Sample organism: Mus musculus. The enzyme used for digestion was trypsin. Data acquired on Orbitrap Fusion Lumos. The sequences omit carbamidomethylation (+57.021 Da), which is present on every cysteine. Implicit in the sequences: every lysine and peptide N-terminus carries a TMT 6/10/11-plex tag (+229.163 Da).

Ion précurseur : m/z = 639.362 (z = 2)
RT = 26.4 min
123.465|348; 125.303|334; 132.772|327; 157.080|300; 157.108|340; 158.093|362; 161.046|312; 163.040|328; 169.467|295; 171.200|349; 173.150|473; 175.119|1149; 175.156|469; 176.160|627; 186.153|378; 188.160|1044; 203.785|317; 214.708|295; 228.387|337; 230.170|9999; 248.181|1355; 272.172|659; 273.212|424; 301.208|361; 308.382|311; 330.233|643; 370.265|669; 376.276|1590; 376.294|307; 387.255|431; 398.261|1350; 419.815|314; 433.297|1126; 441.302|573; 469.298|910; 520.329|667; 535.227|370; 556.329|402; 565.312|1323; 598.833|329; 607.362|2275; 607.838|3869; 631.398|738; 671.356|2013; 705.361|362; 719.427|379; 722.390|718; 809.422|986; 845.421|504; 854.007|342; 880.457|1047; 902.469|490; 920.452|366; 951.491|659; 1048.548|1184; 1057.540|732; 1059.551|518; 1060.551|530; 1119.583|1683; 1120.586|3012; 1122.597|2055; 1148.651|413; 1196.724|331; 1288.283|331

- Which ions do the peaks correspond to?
  376.276 → y(1)
433.297 → y(2)
520.329 → y(3)
607.362 → y(4)
722.390 → y(5)
809.422 → y(6)
880.457 → y(7)
951.491 → y(8)
398.261 → b(2)
469.298 → b(3)
556.329 → b(4)
671.356 → b(5)
845.421 → b(7)
705.361 → y(5)-17
370.265 → a(2)
441.302 → a(3)
230.170 → tag ion

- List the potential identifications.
  PAASDSSGK - very high, 99%

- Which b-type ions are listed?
  b2, b3, b4, b5 and b7.

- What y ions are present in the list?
  y1, y2, y3, y4, y5, y6, y7 and y8.

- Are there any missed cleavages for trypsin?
  Zero.